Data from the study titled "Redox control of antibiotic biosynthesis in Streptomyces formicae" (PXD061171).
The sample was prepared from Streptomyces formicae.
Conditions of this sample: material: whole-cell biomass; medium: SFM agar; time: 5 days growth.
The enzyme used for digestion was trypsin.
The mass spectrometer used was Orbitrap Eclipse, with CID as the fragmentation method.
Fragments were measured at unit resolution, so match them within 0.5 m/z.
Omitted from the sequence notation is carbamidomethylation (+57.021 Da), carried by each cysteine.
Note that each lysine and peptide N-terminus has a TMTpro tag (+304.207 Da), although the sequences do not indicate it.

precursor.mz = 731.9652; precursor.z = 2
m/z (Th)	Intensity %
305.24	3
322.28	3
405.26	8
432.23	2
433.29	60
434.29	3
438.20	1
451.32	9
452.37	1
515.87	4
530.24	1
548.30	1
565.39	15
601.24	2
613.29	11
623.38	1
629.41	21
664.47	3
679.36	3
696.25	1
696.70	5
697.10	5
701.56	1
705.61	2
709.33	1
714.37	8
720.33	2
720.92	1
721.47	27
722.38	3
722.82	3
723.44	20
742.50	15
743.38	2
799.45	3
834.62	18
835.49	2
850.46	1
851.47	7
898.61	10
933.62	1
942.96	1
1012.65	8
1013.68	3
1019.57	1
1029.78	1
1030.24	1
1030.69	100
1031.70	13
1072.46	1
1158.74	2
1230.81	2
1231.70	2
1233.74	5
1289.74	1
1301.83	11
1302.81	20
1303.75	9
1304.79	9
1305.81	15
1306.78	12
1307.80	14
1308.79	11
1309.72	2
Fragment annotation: y1 +K (451.32), y2 +N (565.39), y3 +V (664.47), y4 +G (721.47), y5 +I (834.62), y7 +PV (1030.69), y7++ (515.87), b1 +Q (433.29), b3 +PV (629.41), b4 +I (742.50), b5 +G (799.45), b6 +V (898.61), b7 +N (1012.65), a1 (405.26), y1 isotope (452.37), y4 isotope (722.38), b4 isotope (743.38), y5 isotope (835.49), y7 isotope (1031.70)
Assignment: QPVIGVNK
Est. probability: 99%
Other contenders: none close
Chemical formula: C54[13C]14H117N13[15N]4O17
Calculated monoisotopic mass: 1461.9164 Da
Mass error: -0.4 ppm
Matched intensity: 60%
Measured neutral mass: 1461.916 Da